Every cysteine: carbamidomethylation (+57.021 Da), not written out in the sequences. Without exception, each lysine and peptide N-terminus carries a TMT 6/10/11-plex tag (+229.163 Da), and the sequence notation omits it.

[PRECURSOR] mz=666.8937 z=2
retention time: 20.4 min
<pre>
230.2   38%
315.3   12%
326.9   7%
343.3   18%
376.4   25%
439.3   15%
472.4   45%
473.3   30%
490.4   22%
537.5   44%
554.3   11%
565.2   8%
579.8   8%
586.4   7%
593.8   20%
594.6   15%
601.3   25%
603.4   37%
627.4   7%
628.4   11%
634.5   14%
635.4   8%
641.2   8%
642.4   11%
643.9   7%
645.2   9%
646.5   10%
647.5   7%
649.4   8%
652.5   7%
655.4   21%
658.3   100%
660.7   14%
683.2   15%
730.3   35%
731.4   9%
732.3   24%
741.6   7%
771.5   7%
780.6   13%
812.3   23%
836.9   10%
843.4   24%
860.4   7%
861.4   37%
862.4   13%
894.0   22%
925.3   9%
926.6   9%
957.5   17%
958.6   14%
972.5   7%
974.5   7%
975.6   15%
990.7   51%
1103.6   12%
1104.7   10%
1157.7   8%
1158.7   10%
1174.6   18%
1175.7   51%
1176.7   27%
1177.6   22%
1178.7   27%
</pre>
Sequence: IEEELNK
Posterior probability: 0.95
Runners-up: n/a
PTMs: only the fixed ones
Theoretical neutral mass: 1331.7702 Da
Mass error: +2.0 ppm
Cleavages seen: 6 of 6
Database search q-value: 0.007
Stretches of unproven order: none
Ion assignments: 315.3 -> a1 | 343.3 -> b1 | 376.4 -> y1 | 472.4 -> b2 or y2-H2O | 490.4 -> y2 | 586.4 -> y3-NH3 | 601.3 -> b3 | 603.4 -> y3 | 658.3 -> p-H2O++ | 730.3 -> b4 | 731.4 -> b4 isotope | 732.3 -> y4 | 843.4 -> b5 | 861.4 -> y5 | 862.4 -> y5 isotope | 957.5 -> b6 | 972.5 -> y6-H2O | 990.7 -> y6

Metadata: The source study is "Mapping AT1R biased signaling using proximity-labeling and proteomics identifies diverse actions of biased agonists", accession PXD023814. Species: Homo sapiens. Sample conditions: material: cells (streptavidin-enriched proximity-labeled proteins); genotype: doxycycline-inducible AT1R-APEX overexpression; extract: biotin-streptavidin enrichment; method: TMT multiplexed labeling, Orbitrap. Proteolysis: trypsin. MS2 fragmentation method: CID. Fragment m/z values are accurate only to about 0.5.